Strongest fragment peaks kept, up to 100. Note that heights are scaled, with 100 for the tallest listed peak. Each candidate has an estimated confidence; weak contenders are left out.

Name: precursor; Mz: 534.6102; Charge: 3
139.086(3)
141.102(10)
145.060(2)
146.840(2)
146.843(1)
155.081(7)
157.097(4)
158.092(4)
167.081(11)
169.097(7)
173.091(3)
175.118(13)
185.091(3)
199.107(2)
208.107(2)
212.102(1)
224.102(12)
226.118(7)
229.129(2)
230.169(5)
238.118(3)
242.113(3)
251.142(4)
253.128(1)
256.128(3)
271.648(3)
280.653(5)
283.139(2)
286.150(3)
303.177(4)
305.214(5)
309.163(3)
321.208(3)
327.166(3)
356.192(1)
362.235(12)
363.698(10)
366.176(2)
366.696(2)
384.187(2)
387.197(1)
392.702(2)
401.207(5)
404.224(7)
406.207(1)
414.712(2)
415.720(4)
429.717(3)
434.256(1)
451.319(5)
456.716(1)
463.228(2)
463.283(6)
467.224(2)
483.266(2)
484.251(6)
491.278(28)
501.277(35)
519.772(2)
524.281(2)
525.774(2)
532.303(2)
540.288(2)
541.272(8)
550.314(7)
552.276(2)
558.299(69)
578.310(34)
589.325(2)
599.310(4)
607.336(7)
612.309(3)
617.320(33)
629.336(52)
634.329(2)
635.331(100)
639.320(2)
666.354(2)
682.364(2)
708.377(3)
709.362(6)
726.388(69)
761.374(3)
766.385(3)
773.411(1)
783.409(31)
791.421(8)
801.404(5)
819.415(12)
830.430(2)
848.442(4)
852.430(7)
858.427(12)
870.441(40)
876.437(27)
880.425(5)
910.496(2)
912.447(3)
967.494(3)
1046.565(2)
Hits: {"(tmtpro)-GESGPSGPAGPTGAR": "high"}
Elemental formula: C60[13C]7H109N19[15N]2O24
Precursor error: -2.6 ppm
Matched intensity: 88%
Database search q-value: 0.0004
Taxon: Homo sapiens
Observed mass: 1600.809 Da
Marked peaks: 141.10 (int PA-CO), 145.06 (int SG), 155.08 (int GP), 157.10 (int PS-CO), 158.09 (y1-NH3), 167.08 (int PS-H2O), 169.10 (int PA), 175.12 (y1), 185.09 (int PS), 199.11 (int PT), 224.10 (int SGP-H2O), 226.12 (int GPA), 229.13 (y2-NH3), 238.12 (int GPT-H2O), 242.11 (int SGP), 251.14 (y5^2+), 256.13 (int GPT), 283.14 (int GPAG), 286.15 (y3-NH3), 303.18 (y3), 305.21 (cleaved tag), 327.17 (int AGPT), 362.24 (b1), 363.70 (y8^2+), 387.20 (y4-NH3), 404.22 (y4), 463.28 (a2), 467.22 (int PSGPAG), 483.27 (y5-H2O), 484.25 (y11^2+), 491.28 (b2), 501.28 (y5), 540.29 (y6-H2O), 541.27 (y6-NH3), 550.31 (a3), 558.30 (y6), 578.31 (b3), 607.34 (a4), 612.31 (y7-NH3), 617.32 (b4-H2O), 629.34 (y7), 635.33 (b4), 708.38 (y8-H2O), 709.36 (y8-NH3), 726.39 (y8), 766.39 (y9-NH3), 783.41 (y9), 791.42 (a6), 801.40 (b6-H2O), 819.42 (b6), 848.44 (a7), 852.43 (y10-H2O), 858.43 (b7-H2O), 870.44 (y10), 876.44 (b7), 967.49 (y11)

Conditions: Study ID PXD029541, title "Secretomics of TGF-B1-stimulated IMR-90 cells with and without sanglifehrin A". Sample origin: Homo sapiens. Digested with trypsin.